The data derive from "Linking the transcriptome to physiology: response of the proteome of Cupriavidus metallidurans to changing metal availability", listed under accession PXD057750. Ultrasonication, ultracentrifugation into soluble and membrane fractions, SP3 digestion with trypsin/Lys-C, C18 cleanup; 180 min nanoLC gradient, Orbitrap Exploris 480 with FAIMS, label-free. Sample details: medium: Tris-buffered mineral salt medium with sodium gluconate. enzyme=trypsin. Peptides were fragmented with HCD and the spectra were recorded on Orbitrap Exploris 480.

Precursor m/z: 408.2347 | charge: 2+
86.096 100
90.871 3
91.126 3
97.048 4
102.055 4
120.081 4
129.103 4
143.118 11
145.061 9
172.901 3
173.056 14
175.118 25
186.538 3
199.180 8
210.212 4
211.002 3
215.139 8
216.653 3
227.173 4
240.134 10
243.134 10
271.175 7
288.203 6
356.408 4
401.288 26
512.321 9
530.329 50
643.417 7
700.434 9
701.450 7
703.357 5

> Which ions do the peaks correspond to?
y1 +R = 175.118 | y2 +I = 288.203 | y3 +L = 401.288 | y4 +E = 530.329 | y5 +L = 643.417 | y6 +G = 700.434 | b2 +DG = 173.056 | y2-NH3 = 271.175 | y4-H2O = 512.321 | a2 = 145.061 | int. LI-CO = 199.180 | int. LE-CO = 215.139 | int. LI = 227.173 | int. LE = 243.134 | immonium L/I = 86.096 | immonium E = 102.055

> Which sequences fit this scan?
DGLELIR (99%)

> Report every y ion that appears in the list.
y1, y2, y3, y4, y5 and y6.

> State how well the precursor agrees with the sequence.
Calculated m/z: 408.2347; error: 0.0 ppm.

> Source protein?
Primase (TraC1)(Plasmid backbone) (pri, Q1L9P0), residues 75 to 81.

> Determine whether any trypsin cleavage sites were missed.
Zero missed sites.